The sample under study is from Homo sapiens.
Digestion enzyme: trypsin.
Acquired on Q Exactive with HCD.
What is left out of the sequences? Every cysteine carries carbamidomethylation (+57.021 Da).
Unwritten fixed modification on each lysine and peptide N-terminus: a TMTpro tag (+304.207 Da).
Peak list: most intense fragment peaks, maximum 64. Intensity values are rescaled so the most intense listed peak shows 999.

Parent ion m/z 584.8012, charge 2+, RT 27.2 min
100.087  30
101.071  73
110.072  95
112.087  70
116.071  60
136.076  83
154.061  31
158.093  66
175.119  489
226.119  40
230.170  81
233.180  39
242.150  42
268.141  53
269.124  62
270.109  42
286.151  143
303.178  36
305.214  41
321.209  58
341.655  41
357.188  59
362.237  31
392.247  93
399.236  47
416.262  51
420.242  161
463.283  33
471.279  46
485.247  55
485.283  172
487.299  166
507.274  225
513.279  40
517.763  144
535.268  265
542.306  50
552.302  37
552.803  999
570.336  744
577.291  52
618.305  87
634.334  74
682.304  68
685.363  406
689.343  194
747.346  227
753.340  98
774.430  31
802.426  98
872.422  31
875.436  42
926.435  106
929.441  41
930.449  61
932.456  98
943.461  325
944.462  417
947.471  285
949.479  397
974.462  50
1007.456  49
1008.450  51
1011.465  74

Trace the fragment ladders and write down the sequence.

The precursor m/z of 584.8012 at charge 2+ translates to a neutral mass of 1167.588 Da.

y ladder, read from the C-terminal end, beginning with water plus a proton (19.018):
y1 175.119: +156.101 = R
y2 303.178: +128.059 = Q
y3 416.262: +113.084 = L/I
y4 487.299: +71.037 = A
y5 634.334: +147.035 = M(+15.99)
Delta (MH+ - last y): 534.26 = possibly D + D, after taking off the terminal +304.21

With a proton (1.007) as the starting point, the b ladder from the N-terminus reads:
b1 420.242: +419.235 = D with the terminal +304.21
b2 535.268: +115.026 = possibly D
b3 682.304: +147.036 = M(+15.99)
b4 753.340: +71.036 = A
How far from the last b ion to MH+ minus water? 397.24 = residues left unassigned

Combined: D[115.026]M[+15.9949]ALQR. These steps give only the mass of each gap. L is written for L/I.

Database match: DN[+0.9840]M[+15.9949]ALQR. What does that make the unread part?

Gap 115.026 -> N[+0.9840] (115.027)
Whole peptide: calculated 1167.588 Da, measured 1167.588.

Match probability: 0.99
Peak labels:
- 175.119: y1
- 303.178: y2
- 416.262: y3
- 487.299: y4
- 634.334: y5
- 420.242: b1
- 535.268: b2
- 682.304: b3
- 753.340: b4
- 158.093: y1-NH3
- 286.151: y2-NH3
- 399.236: y3-NH3
- 570.336: y5-CH4SO
- 685.363: y6-CH4SO
- 618.305: b3-CH4SO
- 689.343: b4-CH4SO
- 802.426: b5-CH4SO
- 392.247: a1
- 507.274: a2
- 552.803: precursor-CH4SO²⁺
- 101.071: imm. Q
- 112.087: imm. R-NH3
- 305.214: tag ion